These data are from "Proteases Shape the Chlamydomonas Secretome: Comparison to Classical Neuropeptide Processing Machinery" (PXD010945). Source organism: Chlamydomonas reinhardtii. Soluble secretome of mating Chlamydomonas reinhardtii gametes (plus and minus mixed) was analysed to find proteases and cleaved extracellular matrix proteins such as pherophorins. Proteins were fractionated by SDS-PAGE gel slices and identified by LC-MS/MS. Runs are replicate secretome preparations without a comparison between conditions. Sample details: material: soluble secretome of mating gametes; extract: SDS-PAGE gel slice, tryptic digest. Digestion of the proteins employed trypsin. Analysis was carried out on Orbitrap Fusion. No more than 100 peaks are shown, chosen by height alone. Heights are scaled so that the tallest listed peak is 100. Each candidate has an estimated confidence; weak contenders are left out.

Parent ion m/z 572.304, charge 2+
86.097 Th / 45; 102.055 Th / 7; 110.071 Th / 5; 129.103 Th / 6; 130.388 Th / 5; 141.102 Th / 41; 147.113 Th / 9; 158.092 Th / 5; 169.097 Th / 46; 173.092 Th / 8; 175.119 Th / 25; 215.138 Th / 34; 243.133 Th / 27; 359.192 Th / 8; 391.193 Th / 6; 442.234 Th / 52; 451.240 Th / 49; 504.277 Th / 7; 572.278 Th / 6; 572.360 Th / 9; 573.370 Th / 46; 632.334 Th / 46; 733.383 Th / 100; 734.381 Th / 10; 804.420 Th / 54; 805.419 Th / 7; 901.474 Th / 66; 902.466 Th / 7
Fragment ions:
| m/z | ion |
|---|---|
| 175.119 | y1+ |
| 391.193 | y3+ |
| 504.277 | y4+ |
| 632.334 | y6+ |
| 733.383 | y7+ |
| 804.420 | y8+ |
| 901.474 | y9+ |
| 451.240 | y9++ |
| 243.133 | b2+ |
| 158.092 | y1-NH3+ |
| 442.234 | y9-H2O++ |
| 215.138 | a2+ |
| 141.102 | internal PA-CO |
| 169.097 | internal PA |
| 173.092 | internal AT |
| 86.097 | imm L/I |
| 102.055 | imm E |
| 734.381 | y7+ 13C |
| 805.419 | y8+ 13C |
Top candidate: LEPATGALTDR (0.99)
Modifications: none | Intensity explained: 86% | Bond coverage: 7 of 10 | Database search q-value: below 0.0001 | From protein: DNA damage-binding protein 1 (CHLRE_10g432000v5, A0A2K3D9X5) | Organism: Chlamydomonas reinhardtii | Neutral mass: 1142.593 Da